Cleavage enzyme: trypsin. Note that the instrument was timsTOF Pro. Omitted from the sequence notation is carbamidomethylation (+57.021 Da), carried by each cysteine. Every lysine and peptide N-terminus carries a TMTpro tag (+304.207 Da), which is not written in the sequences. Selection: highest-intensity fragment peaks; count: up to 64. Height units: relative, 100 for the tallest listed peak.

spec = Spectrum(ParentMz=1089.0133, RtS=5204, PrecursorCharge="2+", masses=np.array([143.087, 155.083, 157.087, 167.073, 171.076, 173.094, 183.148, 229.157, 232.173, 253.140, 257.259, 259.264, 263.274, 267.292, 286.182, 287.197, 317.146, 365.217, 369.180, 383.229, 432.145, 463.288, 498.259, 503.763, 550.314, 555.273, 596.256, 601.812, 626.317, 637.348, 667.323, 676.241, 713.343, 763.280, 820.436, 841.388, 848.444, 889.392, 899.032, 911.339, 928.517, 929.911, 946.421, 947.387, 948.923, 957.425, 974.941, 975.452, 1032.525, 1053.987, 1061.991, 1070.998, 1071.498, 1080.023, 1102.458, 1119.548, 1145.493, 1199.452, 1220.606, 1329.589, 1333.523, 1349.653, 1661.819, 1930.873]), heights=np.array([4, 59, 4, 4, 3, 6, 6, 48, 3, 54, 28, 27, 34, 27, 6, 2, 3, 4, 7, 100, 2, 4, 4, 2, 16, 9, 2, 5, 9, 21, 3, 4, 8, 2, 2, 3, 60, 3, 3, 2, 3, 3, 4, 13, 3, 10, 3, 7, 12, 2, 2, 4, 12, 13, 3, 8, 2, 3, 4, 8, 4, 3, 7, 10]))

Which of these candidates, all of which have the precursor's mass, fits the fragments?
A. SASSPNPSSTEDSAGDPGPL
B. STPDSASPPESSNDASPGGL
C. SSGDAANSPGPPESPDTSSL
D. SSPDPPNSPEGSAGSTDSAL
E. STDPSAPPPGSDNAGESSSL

Answer: A

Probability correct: 99%
Matched peaks: 155.083 = int PG | 229.157 = y2 | 365.217 = y4-H2O | 383.229 = y4 | 463.288 = b2 | 498.259 = y5 | 550.314 = b3 | 555.273 = y6 | 626.317 = y7 | 637.348 = b4 | 713.343 = y8 | 848.444 = b6 | 957.425 = y10 | 1032.525 = b8 | 1080.023 = parent-H2O(2+) | 1119.548 = b9 | 1145.493 = y12 | 1220.606 = b10 | 1329.589 = y14 | 1349.653 = b11 | 1930.873 = b18-H2O